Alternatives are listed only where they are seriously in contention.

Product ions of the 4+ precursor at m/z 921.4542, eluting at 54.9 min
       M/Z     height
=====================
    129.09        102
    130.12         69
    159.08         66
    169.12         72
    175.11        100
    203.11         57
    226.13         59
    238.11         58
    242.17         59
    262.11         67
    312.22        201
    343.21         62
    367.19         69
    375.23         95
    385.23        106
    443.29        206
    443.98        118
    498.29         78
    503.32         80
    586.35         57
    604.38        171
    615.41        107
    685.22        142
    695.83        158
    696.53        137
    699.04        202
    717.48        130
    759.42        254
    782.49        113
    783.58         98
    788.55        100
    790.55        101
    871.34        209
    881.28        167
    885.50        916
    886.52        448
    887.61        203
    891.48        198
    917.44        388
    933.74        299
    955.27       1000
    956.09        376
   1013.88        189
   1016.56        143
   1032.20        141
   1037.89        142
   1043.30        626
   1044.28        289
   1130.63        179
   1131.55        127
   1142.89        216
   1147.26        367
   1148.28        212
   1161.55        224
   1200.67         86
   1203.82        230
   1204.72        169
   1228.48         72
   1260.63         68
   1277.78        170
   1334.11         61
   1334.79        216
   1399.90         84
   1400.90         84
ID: KLNTHNRNEPEYNIGQPGTEIFNMPAITGAGGGGK
Probability correct: 90%
PTMs: none
Formula: C158H248N48O52S
Theoretical neutral mass: 3681.7958 Da
Error: -2.2 ppm
Observed mass: 3681.788 Da
Residues whose order the peaks leave open: K1-L2, N3-Q16, P17-G18, T19-E20, G29-A30, G31-K35
Identified fragments: {"y1-H2O": 129.09, "b2": 242.17, "y5": 375.23, "y11 2+": 443.29, "y7": 503.32, "y8-H2O": 586.35, "y8": 604.38, "y15 2+": 695.83, "y9": 717.48, "y10": 788.55, "y11": 885.50, "y11 iso1": 886.52, "p-H2O 4+": 917.44, "b24 3+": 933.74, "b16 2+": 955.27, "y12": 1016.56, "b18 2+": 1032.20, "y13": 1130.63, "y13 iso1": 1131.55, "b20 2+": 1147.26, "b21 2+": 1203.82, "y14-NH3": 1260.63, "y14": 1277.78, "b23 2+": 1334.11, "b24 2+": 1399.90}

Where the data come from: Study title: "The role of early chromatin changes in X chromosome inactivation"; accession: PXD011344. Sample species: Mus musculus. Sample conditions: strain: TX1072 female embryonic stem cell line or derived clone; material: embryonic stem cell nuclear extract; extract: anti-FLAG immunoprecipitation, on-bead digest. The proteins underwent trypsin digestion. The spectra come from Orbitrap Fusion, and fragmentation was by HCD. Fragment tolerance: 0.5 m/z.